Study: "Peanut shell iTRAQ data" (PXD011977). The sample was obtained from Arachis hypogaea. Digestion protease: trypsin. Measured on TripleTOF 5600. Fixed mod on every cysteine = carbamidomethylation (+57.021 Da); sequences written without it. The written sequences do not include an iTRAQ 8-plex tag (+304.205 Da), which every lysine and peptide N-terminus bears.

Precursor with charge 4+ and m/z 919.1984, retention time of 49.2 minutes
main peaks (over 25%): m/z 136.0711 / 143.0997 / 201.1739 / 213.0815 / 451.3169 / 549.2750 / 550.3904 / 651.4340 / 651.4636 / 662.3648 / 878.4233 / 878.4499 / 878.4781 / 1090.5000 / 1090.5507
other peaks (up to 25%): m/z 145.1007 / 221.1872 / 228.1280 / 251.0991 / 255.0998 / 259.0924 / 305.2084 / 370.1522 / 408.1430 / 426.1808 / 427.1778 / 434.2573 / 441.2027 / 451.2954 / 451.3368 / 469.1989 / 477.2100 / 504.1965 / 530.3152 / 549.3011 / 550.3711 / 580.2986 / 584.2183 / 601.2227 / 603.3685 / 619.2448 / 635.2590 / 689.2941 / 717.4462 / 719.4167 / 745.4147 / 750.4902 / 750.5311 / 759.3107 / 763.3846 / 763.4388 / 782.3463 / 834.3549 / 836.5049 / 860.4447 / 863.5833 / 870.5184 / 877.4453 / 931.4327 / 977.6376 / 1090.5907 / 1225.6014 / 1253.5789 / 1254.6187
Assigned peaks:
- 451.3169: y1+ +K
- 550.3904: y2+ +V
- 651.4340: y3+ +T
- 750.4902: y4+ +V
- 863.5833: y5+ +L
- 977.6376: y6+ +N
- 434.2573: b1+ +E
- 549.2750: b2+ +D
- 662.3648: b3+ +I
- 878.4499: b5+ +TD
- 1090.5000: b7+ +PD
- 1253.5789: b8+ +Y
- 745.4147: b4-H2O+
- 860.4447: b5-H2O+
- 477.2100: internal-YQNA
Possible peptides:
#1 EDITDPDYQNASYVFYDENLNLVTVK (prob. 90%)
Theoretical neutral mass: 3672.8297 Da | Precursor error: -17.7 ppm | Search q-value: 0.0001 | Precursor neutral mass: 3672.764 Da